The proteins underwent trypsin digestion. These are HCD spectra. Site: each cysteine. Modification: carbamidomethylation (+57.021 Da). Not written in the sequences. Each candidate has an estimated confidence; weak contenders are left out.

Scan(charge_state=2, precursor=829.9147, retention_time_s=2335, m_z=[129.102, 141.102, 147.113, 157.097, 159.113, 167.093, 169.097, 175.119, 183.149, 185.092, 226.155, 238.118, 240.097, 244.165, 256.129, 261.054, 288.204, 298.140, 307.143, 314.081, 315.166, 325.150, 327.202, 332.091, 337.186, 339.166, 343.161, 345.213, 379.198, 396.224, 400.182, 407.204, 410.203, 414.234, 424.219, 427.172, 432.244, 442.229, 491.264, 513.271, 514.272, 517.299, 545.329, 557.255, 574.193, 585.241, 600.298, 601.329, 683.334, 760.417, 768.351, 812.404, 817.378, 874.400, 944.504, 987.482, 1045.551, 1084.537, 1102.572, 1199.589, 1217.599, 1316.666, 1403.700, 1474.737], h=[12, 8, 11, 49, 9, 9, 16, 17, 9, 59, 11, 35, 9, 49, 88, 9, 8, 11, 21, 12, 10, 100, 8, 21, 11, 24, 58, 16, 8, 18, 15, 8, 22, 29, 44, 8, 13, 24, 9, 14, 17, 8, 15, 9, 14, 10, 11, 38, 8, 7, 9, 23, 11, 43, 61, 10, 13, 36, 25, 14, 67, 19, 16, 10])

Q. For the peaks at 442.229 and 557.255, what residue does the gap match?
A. Spacing 115.026 -> asparagine (N) with deamidation, residue mass 115.027.

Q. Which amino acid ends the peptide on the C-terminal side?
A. It is lysine (K).

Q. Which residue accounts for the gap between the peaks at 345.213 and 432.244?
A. Spacing 87.031 -> serine (S), residue mass 87.032.

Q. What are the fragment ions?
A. 147.113 = y1 +K; 244.165 = y2 +P; 345.213 = y3 +T; 432.244 = y4 +S; 545.329 = y5 +L; 760.417 = y7 +SQ; 944.504 = y9 +PS; 1045.551 = y10 +T; 1102.572 = y11 +G; 1217.599 = y12 +N[Deamidated]; 1316.666 = y13 +V; 1403.700 = y14 +S; 1474.737 = y15 +A; 185.092 = b2 +SP; 256.129 = b3 +A; 343.161 = b4 +S; 442.229 = b5 +V; 557.255 = b6 +N[Deamidated]; 129.102 = y1-H2O; 226.155 = y2-H2O; 327.202 = y3-H2O; 414.234 = y4-H2O; 514.272 = y10-H2O(2+); 1199.589 = y12-H2O; 600.298 = y12-H2O(2+); 238.118 = b3-H2O; 325.150 = b4-H2O; 424.219 = b5-H2O; 157.097 = a2; 315.166 = a4; 141.102 = internal PA-CO; 169.097 = internal PA; 400.182 = internal PSSQ

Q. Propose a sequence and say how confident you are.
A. SPASVN[Deamidated]GTPSSQLSTPK
Probability: 99%

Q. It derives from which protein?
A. Serine/threonine-protein kinase DCLK2 (DCLK2, Q8N568), residues 317 to 333.

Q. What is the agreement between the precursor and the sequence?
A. The calculated value is m/z 829.9152, and the resulting error is -0.6 ppm.